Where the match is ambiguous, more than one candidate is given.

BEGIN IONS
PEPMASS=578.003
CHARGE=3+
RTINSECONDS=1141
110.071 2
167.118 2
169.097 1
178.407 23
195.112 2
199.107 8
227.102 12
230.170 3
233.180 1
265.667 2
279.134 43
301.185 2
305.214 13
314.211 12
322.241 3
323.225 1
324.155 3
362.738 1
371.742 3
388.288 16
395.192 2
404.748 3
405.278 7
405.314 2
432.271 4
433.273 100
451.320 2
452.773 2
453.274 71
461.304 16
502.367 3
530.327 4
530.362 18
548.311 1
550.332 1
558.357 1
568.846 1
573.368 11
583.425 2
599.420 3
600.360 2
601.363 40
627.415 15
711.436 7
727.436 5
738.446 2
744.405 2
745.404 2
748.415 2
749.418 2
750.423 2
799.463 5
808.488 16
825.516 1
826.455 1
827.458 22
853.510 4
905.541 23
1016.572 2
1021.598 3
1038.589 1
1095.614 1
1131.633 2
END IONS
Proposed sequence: (tmtpro)-QPAPEPPK(tmtpro)PY
Certainty: 0.99
Modifications: a TMTpro tag on the N-terminus and a TMTpro tag on K8
Calculated mass: 1730.9853 Da
Explained intensity: 78%
Backbone bonds with an ion: 7 of 9
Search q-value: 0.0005
Protein's organism: Homo sapiens
Order not shown by the fragments: P4-E5, P9-Y10
Peak labels:
* 167.118 = PP-CO internal
* 169.097 = PA internal
* 195.112 = PP internal
* 199.107 = PE-CO internal
* 227.102 = PE internal
* 279.134 = y2
* 305.214 = whole tag
* 324.155 = PEP internal
* 395.192 = PAPE internal
* 404.748 = y4(2+)
* 405.278 = a1
* 433.273 = b1
* 453.274 = y5(2+)
* 502.367 = PK(tmtpro)-CO internal
* 530.327 = b2
* 530.362 = PK(tmtpro) internal
* 573.368 = a3
* 601.363 = b3
* 627.415 = PPK(tmtpro) internal
* 711.436 = y3
* 727.436 = b8(2+)
* 799.463 = a5
* 808.488 = y4
* 827.458 = b5
* 853.510 = PEPPK(tmtpro) internal
* 905.541 = y5
* 1016.572 = y6-H2O
* 1131.633 = y7

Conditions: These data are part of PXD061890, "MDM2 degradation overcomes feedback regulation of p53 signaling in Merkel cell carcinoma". Sample origin: Homo sapiens. Proteins were proteolysed with trypsin. Run on Orbitrap Fusion Lumos, fragmented with HCD.